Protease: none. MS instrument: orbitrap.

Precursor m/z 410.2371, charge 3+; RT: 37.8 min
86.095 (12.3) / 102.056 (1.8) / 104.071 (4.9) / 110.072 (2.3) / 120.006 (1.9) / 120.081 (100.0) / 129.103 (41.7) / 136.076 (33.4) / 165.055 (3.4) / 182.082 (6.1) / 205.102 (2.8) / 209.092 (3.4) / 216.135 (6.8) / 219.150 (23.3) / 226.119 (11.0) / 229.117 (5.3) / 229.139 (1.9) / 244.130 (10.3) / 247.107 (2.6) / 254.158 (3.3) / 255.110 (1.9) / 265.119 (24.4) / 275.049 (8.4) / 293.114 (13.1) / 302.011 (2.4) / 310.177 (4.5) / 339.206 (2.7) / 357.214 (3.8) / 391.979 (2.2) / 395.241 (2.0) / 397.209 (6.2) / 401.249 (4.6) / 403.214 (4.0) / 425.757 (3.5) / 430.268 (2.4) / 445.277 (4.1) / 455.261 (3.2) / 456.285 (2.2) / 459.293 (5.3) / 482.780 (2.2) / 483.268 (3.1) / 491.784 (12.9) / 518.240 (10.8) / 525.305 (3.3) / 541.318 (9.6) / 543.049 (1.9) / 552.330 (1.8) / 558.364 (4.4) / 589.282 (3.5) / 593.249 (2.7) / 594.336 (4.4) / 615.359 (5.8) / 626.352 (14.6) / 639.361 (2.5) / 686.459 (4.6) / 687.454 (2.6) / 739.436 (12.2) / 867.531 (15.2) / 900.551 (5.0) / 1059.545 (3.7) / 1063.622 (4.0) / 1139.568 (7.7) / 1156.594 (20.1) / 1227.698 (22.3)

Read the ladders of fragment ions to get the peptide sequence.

For the precursor at m/z 410.2371 in charge state 3+, the neutral mass is 1227.689 Da.

y ladder, starting at 19.018 for water plus a proton, read from the C-terminus:
y1 182.082: +163.064 = Y
y2 310.177: +128.095 = K
y3 397.209: +87.032 = S
y4 525.305: +128.096 = K
y5 626.352: +101.047 = T
y6 739.436: +113.084 = L/I
y7 867.531: +128.095 = K
Interval from the last y ion to the full peptide (MH+): 361.17 = an unresolved gap

Combined: <361.17>KLTKSKY. These steps give only the mass of each gap. I and L are not distinguished.

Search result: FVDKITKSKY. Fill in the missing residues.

FVD weighs 361.164, for the gap of 361.17.
Peptide mass: 1227.686 Da (calculated).

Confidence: 99%
What each peak is:
- Imm-F, 120.081
- Imm-Y, 136.076
- a2, 219.150
- y7, 867.531
- y5, 626.352
- y8^2+, 491.784
- Imm-L/I, 86.095
- y6, 739.436
- int(DK), 244.130
- y9^2+, 541.318
- int(KS), 216.135
- y3, 397.209
- y1, 182.082
- y2, 310.177
- int(TKSK), 445.277
- y9-H2O, 1063.622
- int(DKI), 357.214
- y7-NH3^2+, 425.757
- y4, 525.305
- y8-NH3^2+, 483.268
- int(ITKS), 430.268
- int(VDKI), 456.285
- y8-H2O^2+, 482.780